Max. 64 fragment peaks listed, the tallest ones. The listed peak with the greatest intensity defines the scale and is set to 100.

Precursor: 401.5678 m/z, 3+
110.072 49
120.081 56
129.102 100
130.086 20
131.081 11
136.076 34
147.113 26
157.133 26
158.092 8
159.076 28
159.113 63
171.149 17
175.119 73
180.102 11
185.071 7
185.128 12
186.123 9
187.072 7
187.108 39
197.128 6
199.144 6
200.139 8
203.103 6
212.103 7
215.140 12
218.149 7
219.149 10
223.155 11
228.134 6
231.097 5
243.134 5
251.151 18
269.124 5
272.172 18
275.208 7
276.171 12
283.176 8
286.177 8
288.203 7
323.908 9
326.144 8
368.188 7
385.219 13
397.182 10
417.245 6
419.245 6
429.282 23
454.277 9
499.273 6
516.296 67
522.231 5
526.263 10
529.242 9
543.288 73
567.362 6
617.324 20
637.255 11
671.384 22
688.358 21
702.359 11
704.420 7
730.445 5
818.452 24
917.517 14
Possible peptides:
- VSVVFKPNNAK	0.99
Modifications: none | Elemental formula: C55H91N15O15 | Monoisotopic mass: 1201.6819 Da | Mass error: -0.3 ppm | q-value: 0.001 | Residues whose order the peaks leave open: V1-S2, P7-N9
Peak assignments: {"120.081": "immonium F", "129.102": "y1-H2O", "130.086": "y1-NH3", "147.113": "y1", "159.113": "a2", "187.108": "b2", "200.139": "y2-H2O", "218.149": "y2", "286.177": "b3", "326.144": "internal PNN", "397.182": "internal PNNA", "526.263": "y5-NH3", "543.288": "y5", "671.384": "y6", "818.452": "y7", "917.517": "y8"}

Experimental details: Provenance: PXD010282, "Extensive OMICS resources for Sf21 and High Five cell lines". Species listed for the study: Spodoptera frugiperda and Trichoplusia ni. Conditions of this sample: strain: Sf21; material: cells; extract: tryptic peptides, high pH reversed-phase prefractionated; method: MaxQuant Andromeda peak list, HCD FTMS. enzyme=trypsin. Processing: isotope clusters collapsed and converted to charge 1; other peaks left as measured.